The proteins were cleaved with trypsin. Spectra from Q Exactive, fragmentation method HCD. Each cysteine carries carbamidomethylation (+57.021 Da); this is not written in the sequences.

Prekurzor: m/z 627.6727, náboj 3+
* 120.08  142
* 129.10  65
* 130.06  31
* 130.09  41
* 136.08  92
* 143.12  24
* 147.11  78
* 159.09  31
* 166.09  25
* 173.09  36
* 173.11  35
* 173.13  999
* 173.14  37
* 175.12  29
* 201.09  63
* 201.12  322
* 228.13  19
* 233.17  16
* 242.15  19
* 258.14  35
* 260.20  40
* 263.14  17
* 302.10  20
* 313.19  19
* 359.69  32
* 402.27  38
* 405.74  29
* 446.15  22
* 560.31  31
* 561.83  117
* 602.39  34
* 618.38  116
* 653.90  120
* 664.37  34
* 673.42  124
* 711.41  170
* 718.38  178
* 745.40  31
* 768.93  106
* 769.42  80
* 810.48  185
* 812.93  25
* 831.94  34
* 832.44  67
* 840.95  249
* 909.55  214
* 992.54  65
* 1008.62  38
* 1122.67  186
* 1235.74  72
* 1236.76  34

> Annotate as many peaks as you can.
mz,ion
147.11,y1
260.20,y2
402.27,y4
602.39,y6
673.42,y7
810.48,y8
405.74,y8(2+)
909.55,y9
1008.62,y10
1122.67,y11
561.83,y11(2+)
1235.74,y12
618.38,y12(2+)
653.90,y13(2+)
711.41,y14(2+)
768.93,y15(2+)
840.95,y17(2+)
201.12,b2
258.14,b3
129.10,y1-18
130.09,y1-17
831.94,y17-18(2+)
832.44,y17-17(2+)
173.13,a2
173.09,int(AT)
228.13,int(IN)
242.15,int(VAA)
302.10,int(DN[Deamidated]A)
313.19,int(NVV)

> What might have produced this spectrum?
{"SLGSDN[Deamidated]AINVVHATVAALK": "firm"}